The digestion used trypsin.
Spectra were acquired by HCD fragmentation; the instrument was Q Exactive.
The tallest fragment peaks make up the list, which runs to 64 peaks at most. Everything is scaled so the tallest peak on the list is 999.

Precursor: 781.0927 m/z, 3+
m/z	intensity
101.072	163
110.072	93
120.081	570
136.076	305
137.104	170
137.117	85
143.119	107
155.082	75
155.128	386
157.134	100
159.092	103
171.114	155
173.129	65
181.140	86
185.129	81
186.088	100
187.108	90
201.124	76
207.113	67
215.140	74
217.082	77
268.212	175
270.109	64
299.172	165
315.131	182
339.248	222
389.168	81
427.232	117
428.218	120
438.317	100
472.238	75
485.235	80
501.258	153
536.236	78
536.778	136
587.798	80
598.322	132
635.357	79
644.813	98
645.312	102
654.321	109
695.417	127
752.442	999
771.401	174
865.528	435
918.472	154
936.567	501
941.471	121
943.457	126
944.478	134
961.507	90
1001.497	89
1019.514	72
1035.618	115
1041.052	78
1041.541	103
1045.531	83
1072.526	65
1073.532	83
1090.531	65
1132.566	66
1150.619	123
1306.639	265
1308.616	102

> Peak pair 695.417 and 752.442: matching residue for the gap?
The spacing comes out at 57.025. That corresponds to glycine (G), residue mass 57.021.

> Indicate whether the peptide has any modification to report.
Yes, a heavy SILAC label on K24.

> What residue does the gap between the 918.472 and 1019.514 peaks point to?
The observed gap, 101.042, agrees with the residue mass of threonine (T), 101.048.

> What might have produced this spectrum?
IGQGASGTVFTATDVALGQEVAIK(+8) (99%)

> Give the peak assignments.
| m/z | ion |
|---|---|
| 155.128 | y1 |
| 268.212 | y2 |
| 339.248 | y3 |
| 438.317 | y4 |
| 695.417 | y6 |
| 752.442 | y7 |
| 865.528 | y8 |
| 936.567 | y9 |
| 171.114 | b2 |
| 299.172 | b3 |
| 427.232 | b5 |
| 771.401 | b9 |
| 918.472 | b10 |
| 1019.514 | b11 |
| 1306.639 | b14 |
| 137.117 | y1-H2O |
| 654.321 | b8-H2O |
| 1001.497 | b11-H2O |
| 1073.532 | b12-NH3 |
| 143.119 | a2 |
| 157.134 | int AL-CO |
| 173.129 | int TV-CO |
| 185.129 | int AL |
| 186.088 | int GQ |
| 201.124 | int TV |
| 217.082 | int TD |
| 315.131 | int GQE |
| 389.168 | int TATD |
| 428.218 | int LGQE |
| 101.072 | imm Q |
| 120.081 | imm F |

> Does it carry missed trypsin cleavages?
No, none.